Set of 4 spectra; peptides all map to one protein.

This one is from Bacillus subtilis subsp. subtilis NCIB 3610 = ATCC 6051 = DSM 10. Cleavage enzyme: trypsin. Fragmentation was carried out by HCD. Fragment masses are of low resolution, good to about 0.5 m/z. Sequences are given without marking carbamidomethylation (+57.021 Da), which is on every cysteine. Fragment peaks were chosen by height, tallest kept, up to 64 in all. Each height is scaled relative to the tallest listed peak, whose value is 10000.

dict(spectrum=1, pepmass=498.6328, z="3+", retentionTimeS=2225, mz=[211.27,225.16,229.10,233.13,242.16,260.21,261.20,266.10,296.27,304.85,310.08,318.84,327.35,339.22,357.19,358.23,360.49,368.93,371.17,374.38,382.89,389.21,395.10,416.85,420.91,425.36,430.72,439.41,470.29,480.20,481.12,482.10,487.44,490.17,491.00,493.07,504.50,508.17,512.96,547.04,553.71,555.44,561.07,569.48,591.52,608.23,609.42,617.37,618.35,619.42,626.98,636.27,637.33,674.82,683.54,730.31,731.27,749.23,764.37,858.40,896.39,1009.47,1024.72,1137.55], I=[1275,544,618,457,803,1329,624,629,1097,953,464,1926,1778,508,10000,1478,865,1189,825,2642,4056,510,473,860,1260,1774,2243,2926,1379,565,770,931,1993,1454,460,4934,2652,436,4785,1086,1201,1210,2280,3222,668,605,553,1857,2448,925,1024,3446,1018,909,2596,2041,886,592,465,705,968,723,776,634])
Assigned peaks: 260.21 y2 +LK; 357.19 y3 +P; 470.29 y4 +I; 617.37 y5 +F; 730.31 y6 +L; 858.40 y7 +Q; 626.98 y10 2+ +EQH; 683.54 y11 2+ +L; 242.16 b2 +KL; 371.17 b3 +E; 636.27 b5 +QH; 318.84 b5 2+; 764.37 b6 +Q; 382.89 b6 2+; 439.41 b7 2+ +L; 512.96 b8 2+ +F; 1137.55 b9 +I; 569.48 b9 2+; 339.22 y3-H2O; 225.16 b2-NH3; 430.72 b7-NH3 2+ or b7-H2O 2+; 358.23 y3 isotope; 637.33 b5 isotope; 731.27 y6 isotope
Candidate peptides:
  KLEQHQLFIPLK (prob. 99%)

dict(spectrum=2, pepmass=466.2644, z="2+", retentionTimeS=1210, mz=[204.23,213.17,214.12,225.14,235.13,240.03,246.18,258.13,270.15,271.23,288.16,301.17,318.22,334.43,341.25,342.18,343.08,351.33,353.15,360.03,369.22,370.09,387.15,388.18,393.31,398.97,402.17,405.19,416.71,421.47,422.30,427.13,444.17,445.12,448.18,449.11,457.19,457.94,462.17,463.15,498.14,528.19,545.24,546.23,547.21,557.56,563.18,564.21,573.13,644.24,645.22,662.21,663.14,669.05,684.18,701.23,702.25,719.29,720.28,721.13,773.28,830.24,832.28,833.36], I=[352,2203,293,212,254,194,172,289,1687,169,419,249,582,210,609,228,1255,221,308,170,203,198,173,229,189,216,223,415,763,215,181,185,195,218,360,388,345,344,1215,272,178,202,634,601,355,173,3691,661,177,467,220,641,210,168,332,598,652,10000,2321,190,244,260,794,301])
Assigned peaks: 204.23 y2 +GK; 318.22 y3 +N; 405.19 y4 +S; 462.17 y5 +G; 563.18 y6 +T; 662.21 y7 +V; 719.29 y8 +G; 213.17 b2 +VI; 270.15 b3 +G; 369.22 b4 +V; 301.17 y3-NH3; 388.18 y4-NH3; 445.12 y5-NH3; 545.24 y6-H2O; 644.24 y7-H2O; 701.23 y8-H2O; 341.25 a4; 463.15 y5 isotope; 564.21 y6 isotope; 663.14 y7 isotope; 720.28 y8 isotope
Candidate peptides:
  VIGVTGSNGK (prob. 99%)

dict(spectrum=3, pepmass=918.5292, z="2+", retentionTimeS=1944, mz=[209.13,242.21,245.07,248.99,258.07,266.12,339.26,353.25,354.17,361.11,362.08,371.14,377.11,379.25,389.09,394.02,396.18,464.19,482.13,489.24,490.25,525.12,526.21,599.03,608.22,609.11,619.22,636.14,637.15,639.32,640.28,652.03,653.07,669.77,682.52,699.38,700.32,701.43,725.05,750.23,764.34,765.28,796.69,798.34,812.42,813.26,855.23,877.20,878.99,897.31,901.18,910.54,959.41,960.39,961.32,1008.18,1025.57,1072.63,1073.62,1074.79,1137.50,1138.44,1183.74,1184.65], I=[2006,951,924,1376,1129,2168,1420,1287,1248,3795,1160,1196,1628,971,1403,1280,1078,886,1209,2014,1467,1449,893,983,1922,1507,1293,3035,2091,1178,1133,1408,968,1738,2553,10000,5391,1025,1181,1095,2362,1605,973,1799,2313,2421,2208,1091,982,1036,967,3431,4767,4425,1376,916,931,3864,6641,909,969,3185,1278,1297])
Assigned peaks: 361.11 y3 +GER; 489.24 y4 +K; 699.38 y6 +PL; 812.42 y7 +I; 959.41 y8 +F; 1072.63 y9 +L; 242.21 b2 +KL; 371.14 b3 +E; 636.14 b5 +QH; 764.34 b6 +Q; 1137.50 b9 +LFI; 353.25 b3-H2O; 482.13 b4-NH3; 619.22 b5-NH3; 608.22 a5; 362.08 y3 isotope; 700.32 y6 isotope
Candidate peptides:
  KLEQHQLFIPLKGER (prob. 99%)

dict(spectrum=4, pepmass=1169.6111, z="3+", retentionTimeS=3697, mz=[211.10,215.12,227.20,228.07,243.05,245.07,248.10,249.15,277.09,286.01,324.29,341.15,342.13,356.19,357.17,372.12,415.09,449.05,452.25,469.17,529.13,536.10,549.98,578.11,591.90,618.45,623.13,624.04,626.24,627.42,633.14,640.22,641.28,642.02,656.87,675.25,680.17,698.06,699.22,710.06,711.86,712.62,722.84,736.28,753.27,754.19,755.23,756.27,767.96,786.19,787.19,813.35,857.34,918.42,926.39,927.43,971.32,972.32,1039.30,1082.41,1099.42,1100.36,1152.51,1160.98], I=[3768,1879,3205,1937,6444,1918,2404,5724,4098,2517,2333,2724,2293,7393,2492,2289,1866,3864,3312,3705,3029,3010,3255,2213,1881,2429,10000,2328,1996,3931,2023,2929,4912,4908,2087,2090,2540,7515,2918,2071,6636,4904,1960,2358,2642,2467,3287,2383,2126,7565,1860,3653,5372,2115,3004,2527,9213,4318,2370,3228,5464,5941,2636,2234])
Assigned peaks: 248.10 y2 +TK; 536.10 y4 +CQ; 623.13 y5 +S; 786.19 y6 +Y; 857.34 y7 +A; 971.32 y8 +N; 1099.42 y9 +Q; 711.86 y12 2+ +PLL; 243.05 b2 +LE; 356.19 b3 +I; 469.17 b4 +I; 640.22 b6 +NG; 753.27 b7 +L; 591.90 b11 2+; 641.28 b12 2+ +V; 698.06 b13 2+ +L; 736.28 b7-NH3; 215.12 a2; 357.17 b3 isotope; 624.04 y5 isotope; 787.19 y6 isotope; 972.32 y8 isotope
Candidate peptides:
  LEIINGLKEDGVLIYIGDEPLLQNAYSCQTK (prob. 99%)

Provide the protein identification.
UDP-N-acetylmuramoyl-tripeptide--D-alanyl-D-alanine ligase (murF, P96613).

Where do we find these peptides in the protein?
KLEQHQLFIPLK (36-47), KLEQHQLFIPLKGER (36-50), VIGVTGSNGK (108-117), LEIINGLKEDGVLIYIGDEPLLQNAYSCQTK (209-239).

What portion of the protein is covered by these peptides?
In residues: 56 of 457, or 12%.